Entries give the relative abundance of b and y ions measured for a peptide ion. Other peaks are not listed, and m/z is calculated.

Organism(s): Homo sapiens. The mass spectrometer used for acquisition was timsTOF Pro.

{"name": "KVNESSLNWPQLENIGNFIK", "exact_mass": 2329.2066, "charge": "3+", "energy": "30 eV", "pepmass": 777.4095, "masses": [529.77,558.29,578.33,636.85,642.32,645.32,691.41,729.89,758.40,872.45,934.50,1047.58,1052.03,1058.53,1101.56,1272.69], "heights": [0.399,0.358,0.246,0.478,0.787,0.175,1.000,0.351,0.317,0.153,0.280,0.134,0.086,0.422,0.164,0.183], "assignment": ["b9++","b5","y5","y11++","b11++","b6","y6","y12++","b7","b8","y8","y9","y18++","b9","y19++","y11"]}

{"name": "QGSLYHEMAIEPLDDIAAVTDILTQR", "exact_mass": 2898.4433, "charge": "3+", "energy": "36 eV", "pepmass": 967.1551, "masses": [303.18,630.39,686.33,820.95,846.47,850.39,885.47,942.45,946.41,977.53,977.96,1027.50,1087.61,1248.62], "heights": [0.868,0.512,1.000,0.753,0.337,0.819,0.355,0.518,0.494,0.235,0.500,0.548,0.217,0.434], "assignment": ["y2","y5","b6","y15++","y7","b15++","y16++","b17++","b8","y18++","b18++","b19++","y10","b23++"]}

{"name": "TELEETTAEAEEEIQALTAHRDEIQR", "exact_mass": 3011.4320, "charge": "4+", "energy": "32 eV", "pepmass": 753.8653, "masses": [231.10,344.18,473.22,512.77,545.30,563.29,602.27,619.83,655.35,703.31,719.38,775.92,840.44,875.40,904.97,969.49,1005.01,1069.53,1075.48,1105.05,1204.52,1206.09], "heights": [0.566,0.875,0.809,1.000,0.573,0.902,0.586,0.842,0.967,0.559,0.744,0.809,0.981,0.658,0.671,0.447,0.447,0.526,0.323,0.421,0.237,0.605], "assignment": ["b2","b3","b4","y8++","y4","y9++","b5","y10++","y11++","b6","y12++","y13++","y14++","b8","y15++","y16++","y17++","y18++","b10","y19++","b11","y21++"]}

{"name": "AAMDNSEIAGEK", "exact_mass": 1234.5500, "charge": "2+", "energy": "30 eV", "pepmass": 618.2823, "masses": [274.12,276.16,333.18,389.15,404.21,503.19,517.30,646.34,733.37,832.35,847.42,962.44,1093.48,1164.52], "heights": [0.065,0.630,0.558,1.000,0.797,0.239,0.725,0.768,0.275,0.275,0.906,0.906,0.254,0.188], "assignment": ["b3","y2","y3","b4","y4","b5","y5","y6","y7","b8","y8","y9","y10","y11"]}

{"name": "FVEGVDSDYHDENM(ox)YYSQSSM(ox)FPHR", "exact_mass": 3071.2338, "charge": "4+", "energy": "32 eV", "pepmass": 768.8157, "masses": [247.14,376.19,409.23,433.21,532.28,546.75,556.30,628.28,647.30,703.33,877.40,962.39,1005.46], "heights": [1.000,0.135,0.275,0.562,0.585,0.760,0.737,0.708,0.532,0.544,0.345,0.129,0.415], "assignment": ["b2","b3","y3","b4","b5","y9++","y4","y10++","b6","y5","y7","y15++","y8"]}

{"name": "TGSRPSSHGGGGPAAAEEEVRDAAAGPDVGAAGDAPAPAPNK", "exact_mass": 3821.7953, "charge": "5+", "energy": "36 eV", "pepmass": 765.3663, "masses": [519.74,603.78,639.30,765.43,868.39,917.92,937.47,1008.51], "heights": [0.503,1.000,0.348,0.749,0.942,0.522,0.400,0.148], "assignment": ["b12++","b14++","b15++","y8","b19++","b20++","y10","y11"]}

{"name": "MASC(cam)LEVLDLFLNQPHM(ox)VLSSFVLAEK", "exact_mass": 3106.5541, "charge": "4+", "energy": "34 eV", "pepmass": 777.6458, "masses": [347.19,692.27,791.34,801.42,904.43,914.98,1092.63], "heights": [0.717,0.101,0.252,0.818,0.646,1.000,0.434], "assignment": ["y3","b6","b7","y14++","b8","y16++","y10"]}

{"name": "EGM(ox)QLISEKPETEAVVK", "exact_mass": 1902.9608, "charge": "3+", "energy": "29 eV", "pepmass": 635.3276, "masses": [246.18,334.11,436.74,462.17,500.79,545.33,565.28,565.31,575.25,608.82,646.38,665.37,688.33,721.91,775.37,775.42,780.37,785.94,829.90,859.46,872.47,887.97,904.41,1000.57,1032.50,1129.61,1216.64], "heights": [0.401,0.154,0.418,0.544,0.308,0.240,0.325,0.517,0.209,0.654,0.212,1.000,0.130,0.360,0.271,0.212,0.267,0.548,0.384,0.171,0.243,0.325,0.240,0.161,0.168,0.164,0.072], "assignment": ["y2","b3","y8++","b4","y9++","y5","b10++","y10++","b5","y11++","y6","y12++","b6","y13++","b7","y7","b14++","y14++","b15++","y15++","y8","y16++","b8","y9","b9","y10","y11"]}